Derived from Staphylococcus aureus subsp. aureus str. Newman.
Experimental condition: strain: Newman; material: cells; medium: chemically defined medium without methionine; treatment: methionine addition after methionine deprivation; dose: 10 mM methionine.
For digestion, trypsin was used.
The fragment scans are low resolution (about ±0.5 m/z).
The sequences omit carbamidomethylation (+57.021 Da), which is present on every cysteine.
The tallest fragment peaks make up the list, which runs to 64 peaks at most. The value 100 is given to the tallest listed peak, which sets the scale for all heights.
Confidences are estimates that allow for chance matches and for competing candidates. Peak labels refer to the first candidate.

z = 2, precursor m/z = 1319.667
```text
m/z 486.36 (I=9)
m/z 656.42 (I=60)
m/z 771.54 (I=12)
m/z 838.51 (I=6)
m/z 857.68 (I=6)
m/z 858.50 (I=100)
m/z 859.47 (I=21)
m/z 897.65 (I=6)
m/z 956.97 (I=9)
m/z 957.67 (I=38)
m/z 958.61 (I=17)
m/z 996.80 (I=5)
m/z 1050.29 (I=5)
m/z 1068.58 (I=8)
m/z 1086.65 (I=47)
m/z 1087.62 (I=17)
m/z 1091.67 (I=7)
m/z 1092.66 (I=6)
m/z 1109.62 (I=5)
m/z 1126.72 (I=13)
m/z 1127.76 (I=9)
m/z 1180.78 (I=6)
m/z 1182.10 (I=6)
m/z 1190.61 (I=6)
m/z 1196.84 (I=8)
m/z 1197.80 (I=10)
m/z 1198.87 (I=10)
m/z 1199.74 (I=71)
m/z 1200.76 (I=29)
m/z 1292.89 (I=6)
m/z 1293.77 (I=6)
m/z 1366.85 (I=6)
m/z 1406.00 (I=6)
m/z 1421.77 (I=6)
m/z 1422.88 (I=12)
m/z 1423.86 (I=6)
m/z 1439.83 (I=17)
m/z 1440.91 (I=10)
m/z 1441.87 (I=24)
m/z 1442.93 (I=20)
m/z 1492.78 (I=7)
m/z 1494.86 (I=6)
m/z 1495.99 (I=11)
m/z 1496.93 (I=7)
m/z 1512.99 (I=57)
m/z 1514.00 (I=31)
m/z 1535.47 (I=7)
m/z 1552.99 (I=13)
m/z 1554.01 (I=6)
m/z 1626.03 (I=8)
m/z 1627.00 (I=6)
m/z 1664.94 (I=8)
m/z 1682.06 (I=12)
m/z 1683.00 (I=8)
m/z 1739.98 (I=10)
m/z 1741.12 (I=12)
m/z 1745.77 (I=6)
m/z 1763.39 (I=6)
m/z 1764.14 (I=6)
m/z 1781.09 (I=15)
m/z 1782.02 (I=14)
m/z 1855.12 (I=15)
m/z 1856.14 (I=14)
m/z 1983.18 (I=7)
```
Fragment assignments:
y(4) 486.36
y(6) 656.42
y(7) 771.54
y(8) 858.50
y(9) 957.67
y(10) 1086.65
y(11) 1199.74
y(13) 1441.87
y(14) 1512.99
y(15) 1626.03
y(16) 1739.98
y(17) 1855.12
y(22)++ 1198.87
b(10) 1126.72
b(11) 1197.80
b(13) 1439.83
b(14) 1552.99
b(15) 1682.06
b(16) 1781.09
b(18) 1983.18
y(14)-H2O 1494.86
y(14)-NH3 1495.99
b(10)-NH3 1109.62
b(11)-NH3 1180.78
b(13)-H2O 1421.77
b(13)-NH3 1422.88
b(15)-NH3 1664.94
b(16)-NH3 1764.14
y(8) isotope 859.47
y(9) isotope 958.61
y(10) isotope 1087.62
b(10) isotope 1127.76
y(11) isotope 1200.76
b(13) isotope 1440.91
y(13) isotope 1442.93
y(14)-NH3 isotope 1496.93
y(14) isotope 1514.00
b(14) isotope 1554.01
y(15) isotope 1627.00
b(15) isotope 1683.00
y(16) isotope 1741.12
b(16) isotope 1782.02
y(17) isotope 1856.14
First choice: IENQEGIDNIAEILEVSDGLMVAR[Label:13C(6)15N(4)] (almost certain)
Modifications: a heavy SILAC label on R24; Formula: C105[13C]6H186N26[15N]4O41S; Monoisotopic mass: 2637.3195 Da; Share of listed intensity explained: 87%; Protein: Pyruvate kinase (pyk, Q99TG5); Residues: 220-243; Taxon: Staphylococcus aureus; Precursor neutral mass: 2637.319 Da; Stretches of unproven order: I1-E2, N3-I7, E12-I13, G19-L20, M21-R24